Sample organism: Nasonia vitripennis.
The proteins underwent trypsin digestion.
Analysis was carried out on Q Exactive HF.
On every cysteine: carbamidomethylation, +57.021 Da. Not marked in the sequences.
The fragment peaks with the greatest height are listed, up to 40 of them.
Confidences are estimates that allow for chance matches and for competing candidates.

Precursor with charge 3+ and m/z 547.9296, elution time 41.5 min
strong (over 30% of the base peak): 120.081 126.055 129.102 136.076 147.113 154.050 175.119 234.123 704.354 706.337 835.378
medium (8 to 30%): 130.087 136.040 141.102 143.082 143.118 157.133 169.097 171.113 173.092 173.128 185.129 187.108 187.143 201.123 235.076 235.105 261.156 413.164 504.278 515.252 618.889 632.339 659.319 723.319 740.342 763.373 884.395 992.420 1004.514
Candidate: SM(ox)PAEDVQHIAWNK
Estimated probability: 0.60
Observed mass: 1640.767 Da
Peak labels: 129.102 -> y1-H2O, 147.113 -> y1, 704.354 -> y12++, 235.076 -> b2, 130.087 -> y1-NH3, 261.156 -> y2